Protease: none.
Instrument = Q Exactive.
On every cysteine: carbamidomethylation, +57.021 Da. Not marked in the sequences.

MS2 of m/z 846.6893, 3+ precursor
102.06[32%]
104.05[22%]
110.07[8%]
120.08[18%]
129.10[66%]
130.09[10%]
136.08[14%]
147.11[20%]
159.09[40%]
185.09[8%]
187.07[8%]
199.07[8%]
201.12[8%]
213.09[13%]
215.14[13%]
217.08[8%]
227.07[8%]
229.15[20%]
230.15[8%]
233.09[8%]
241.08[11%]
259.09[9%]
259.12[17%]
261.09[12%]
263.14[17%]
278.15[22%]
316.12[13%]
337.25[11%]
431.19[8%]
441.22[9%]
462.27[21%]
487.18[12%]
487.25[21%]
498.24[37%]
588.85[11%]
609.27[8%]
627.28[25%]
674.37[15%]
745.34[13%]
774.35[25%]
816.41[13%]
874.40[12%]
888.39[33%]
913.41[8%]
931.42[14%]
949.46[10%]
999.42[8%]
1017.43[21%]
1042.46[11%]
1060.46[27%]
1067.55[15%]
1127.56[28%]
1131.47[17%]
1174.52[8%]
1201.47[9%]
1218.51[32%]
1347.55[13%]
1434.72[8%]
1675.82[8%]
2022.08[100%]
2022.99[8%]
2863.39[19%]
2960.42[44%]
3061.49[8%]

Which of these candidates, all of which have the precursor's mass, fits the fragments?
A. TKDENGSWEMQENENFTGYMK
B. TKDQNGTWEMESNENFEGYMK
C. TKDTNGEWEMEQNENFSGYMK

B

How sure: confident, 99%
Ions assigned:
147.11 → y1
278.15 → y2
441.22 → y3
498.24 → y4
627.28 → y5
774.35 → y6
888.39 → y7
1017.43 → y8
1131.47 → y9
1218.51 → y10
1347.55 → y11
230.15 → b2
745.34 → b7
931.42 → b8
1060.46 → b9
129.10 → y1-H2O
130.09 → y1-NH3
609.27 → y5-H2O
999.42 → y8-H2O
1201.47 → y10-NH3
913.41 → b8-H2O
1042.46 → b9-H2O
187.07 → internal EG
199.07 → internal ES-H2O
217.08 → internal ES
233.09 → internal EM-CO
261.09 → internal EM
102.06 → imm. E
104.05 → imm. M
120.08 → imm. F
136.08 → imm. Y
159.09 → imm. W